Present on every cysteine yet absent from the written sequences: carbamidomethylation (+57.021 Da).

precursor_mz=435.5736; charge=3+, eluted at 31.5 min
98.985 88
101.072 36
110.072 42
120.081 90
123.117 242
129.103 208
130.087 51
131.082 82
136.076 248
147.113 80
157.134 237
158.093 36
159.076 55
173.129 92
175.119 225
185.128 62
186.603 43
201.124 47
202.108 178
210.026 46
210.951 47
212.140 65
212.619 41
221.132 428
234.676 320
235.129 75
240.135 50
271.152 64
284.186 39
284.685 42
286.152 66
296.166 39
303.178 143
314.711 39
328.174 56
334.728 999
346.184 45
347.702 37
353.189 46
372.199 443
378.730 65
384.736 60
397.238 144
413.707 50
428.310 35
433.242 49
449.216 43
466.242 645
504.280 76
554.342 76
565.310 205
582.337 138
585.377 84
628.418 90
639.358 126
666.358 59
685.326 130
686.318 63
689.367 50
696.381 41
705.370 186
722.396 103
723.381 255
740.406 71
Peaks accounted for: [(175.119, "y1 +R"), (303.178, "y2 +Q"), (466.242, "y3 +Y"), (565.310, "y4 +V"), (666.358, "y5 +T"), (723.381, "y6 +G"), (271.152, "b2 +NR"), (372.199, "b3 +T"), (186.603, "b3^2+"), (235.129, "b4^2+ +P"), (582.337, "b5 +L"), (639.358, "b6 +G"), (740.406, "b7 +T"), (158.093, "y1-NH3"), (286.152, "y2-NH3"), (449.216, "y3-NH3"), (705.370, "y6-H2O"), (353.189, "y6-H2O^2+"), (722.396, "b7-H2O"), (554.342, "a5"), (101.072, "imm Q"), (136.076, "imm Y")]
Match: NRTPLGTVYQR [almost certain]
Mods: none
Mass error: -0.5 ppm
Intensity explained: 41%
Bond coverage: 9 of 10
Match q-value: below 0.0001
From protein: Imm downregulated 23 (Esi_0085_0010, D7G7Q2)
Location: 182-192

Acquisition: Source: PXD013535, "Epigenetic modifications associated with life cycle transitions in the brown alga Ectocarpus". Organism of origin: Ectocarpus siliculosus. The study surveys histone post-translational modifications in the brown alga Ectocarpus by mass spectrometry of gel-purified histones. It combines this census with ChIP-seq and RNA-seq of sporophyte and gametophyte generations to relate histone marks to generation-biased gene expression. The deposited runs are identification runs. The sample: strain: Ec32; material: histones from isolated nuclei; extract: acid-extracted histones, SDS-PAGE gel band, protease digest. Proteolysis was carried out with trypsin. The peptide ions were fragmented by HCD; the mass spectrometer was Q Exactive HF-X.